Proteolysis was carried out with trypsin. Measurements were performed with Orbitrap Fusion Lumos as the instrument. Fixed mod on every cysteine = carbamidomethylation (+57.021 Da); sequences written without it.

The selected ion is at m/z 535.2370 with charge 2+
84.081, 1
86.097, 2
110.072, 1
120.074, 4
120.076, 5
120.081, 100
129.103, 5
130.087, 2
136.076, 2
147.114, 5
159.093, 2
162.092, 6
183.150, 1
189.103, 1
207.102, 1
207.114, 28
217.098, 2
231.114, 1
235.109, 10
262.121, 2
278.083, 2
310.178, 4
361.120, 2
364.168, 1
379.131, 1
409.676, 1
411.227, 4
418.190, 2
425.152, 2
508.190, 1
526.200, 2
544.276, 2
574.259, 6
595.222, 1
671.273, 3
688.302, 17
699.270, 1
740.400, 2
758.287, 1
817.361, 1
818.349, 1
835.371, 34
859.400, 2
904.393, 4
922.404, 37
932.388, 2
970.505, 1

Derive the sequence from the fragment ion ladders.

Charge 2+ and m/z 535.2370 put the neutral mass of the precursor at 1068.459 Da.

y ladder from the C-terminus, baseline water + proton = 19.018:
y1 147.114: +128.096 = K
y2 310.178: +163.064 = Y
y3 411.227: +101.049 = T
y4 574.259: +163.032 = M(+31.99)
y5 688.302: +114.043 = N
y6 835.371: +147.069 = F
y7 922.404: +87.033 = S
Step from the final y ion to the whole peptide (MH+): 147.06 = F

Peptide matched to the spectrum: FSFNM[Dioxidation]TYK, computed mass 1068.459 Da.

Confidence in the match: probable
Peak assignments: {"Imm-K-NH3": 84.081, "Imm-F": 120.081, "y1-H2O": 129.103, "y1-NH3": 130.087, "Imm-Y": 136.076, "y1": 147.114, "a2": 207.114, "b2-H2O": 217.098, "b2": 235.109, "internal-FN": 262.121, "internal-NM[Dioxidation]": 278.083, "y2": 310.178, "internal-NM[Dioxidation]T-H2O": 361.120, "b3-H2O": 364.168, "internal-NM[Dioxidation]T": 379.131, "y6-NH3++": 409.676, "y3": 411.227, "y6++": 418.190, "internal-FNM[Dioxidation]": 425.152, "internal-FNM[Dioxidation]T": 526.200, "y4": 574.259, "y5-NH3": 671.273, "y5": 688.302, "y6-H2O": 817.361, "y6-NH3": 818.349, "y6": 835.371, "y7-H2O": 904.393, "y7": 922.404}